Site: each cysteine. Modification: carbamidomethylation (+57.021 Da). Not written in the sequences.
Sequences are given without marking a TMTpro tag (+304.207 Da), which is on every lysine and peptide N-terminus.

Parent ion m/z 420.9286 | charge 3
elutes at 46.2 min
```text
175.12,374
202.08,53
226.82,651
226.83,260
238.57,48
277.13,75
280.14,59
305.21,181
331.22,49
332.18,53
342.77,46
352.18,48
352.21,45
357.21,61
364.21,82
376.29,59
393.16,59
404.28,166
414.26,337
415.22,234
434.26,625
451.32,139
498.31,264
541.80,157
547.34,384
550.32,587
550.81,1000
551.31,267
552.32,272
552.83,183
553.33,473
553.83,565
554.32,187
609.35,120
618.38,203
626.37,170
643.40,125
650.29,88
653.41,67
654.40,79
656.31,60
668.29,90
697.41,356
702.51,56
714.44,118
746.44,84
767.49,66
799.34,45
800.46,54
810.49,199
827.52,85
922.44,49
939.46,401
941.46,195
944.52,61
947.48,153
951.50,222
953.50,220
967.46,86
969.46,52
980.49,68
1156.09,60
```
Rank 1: EIAQALRR 0.65; ELAQALRR 0.35
The sequence fits with Ile and with Leu.
Assignments for the leading candidate: 434.26: b1; 547.34: b2; 175.12: y1; 697.41: y6-NH3; 414.26: y7²⁺; 498.31: y4-NH3; 618.38: b3; 810.49: y7-NH3; 305.21: tag ion; 626.37: y5-NH3; 643.40: y5; 714.44: y6; 827.52: y7; 746.44: b4; 331.22: y2

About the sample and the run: Proteins were proteolysed with trypsin. Which instrument? Orbitrap Fusion Lumos.